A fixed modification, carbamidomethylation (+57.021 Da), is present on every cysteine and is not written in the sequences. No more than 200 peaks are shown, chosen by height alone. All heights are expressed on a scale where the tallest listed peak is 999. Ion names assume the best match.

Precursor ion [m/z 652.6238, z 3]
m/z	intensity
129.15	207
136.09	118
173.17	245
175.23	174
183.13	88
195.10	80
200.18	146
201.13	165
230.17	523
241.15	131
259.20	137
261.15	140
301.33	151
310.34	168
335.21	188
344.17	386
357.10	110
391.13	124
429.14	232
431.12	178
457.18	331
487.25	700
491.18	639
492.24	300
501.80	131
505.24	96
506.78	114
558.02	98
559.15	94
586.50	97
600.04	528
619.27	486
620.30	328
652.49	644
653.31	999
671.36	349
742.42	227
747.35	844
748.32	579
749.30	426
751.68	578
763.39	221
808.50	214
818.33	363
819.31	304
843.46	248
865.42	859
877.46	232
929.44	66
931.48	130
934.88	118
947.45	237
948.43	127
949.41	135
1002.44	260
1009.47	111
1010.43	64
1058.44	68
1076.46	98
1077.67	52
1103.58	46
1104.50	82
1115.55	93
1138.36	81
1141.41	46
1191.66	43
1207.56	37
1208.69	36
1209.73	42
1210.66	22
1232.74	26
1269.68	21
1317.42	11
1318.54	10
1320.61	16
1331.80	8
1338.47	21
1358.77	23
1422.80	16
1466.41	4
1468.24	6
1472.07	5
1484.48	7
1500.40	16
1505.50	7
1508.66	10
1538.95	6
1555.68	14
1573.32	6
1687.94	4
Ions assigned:
mz,ion
175.23,y1
335.21,y2
491.18,y4
619.27,y5
310.34,y5^2+
747.35,y7
818.33,y8
947.45,y9
1076.46,y10
1207.56,y11
230.17,b2
344.17,b3
457.18,b4
1009.47,b8
505.24,b8^2+
1138.36,b9
929.44,y9-18
1058.44,y10-18
136.09,imm Y
948.43,y9 M+1
1010.43,b8 M+1
Best candidate: TQNIYEMQ[Deamidated]EAGAQGVCR
Chance of being right: 0.95
Close rivals: none close
Modified residues: deamidation on Q8
Molecular formula: C79H126N24O30S2
Precursor error: -0.9 ppm
Matched intensity: 31%
Bonds covered: 12 of 16
Stretches of unproven order: T1-Q2, Y5-E6, G11-A12, G14-V15

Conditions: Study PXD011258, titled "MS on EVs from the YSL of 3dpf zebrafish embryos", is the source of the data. Organism(s): Danio rerio. Protein digestion was performed with trypsin. MS2 spectra: HCD, acquired on LTQ Orbitrap. Fragment tolerance: 0.5 m/z.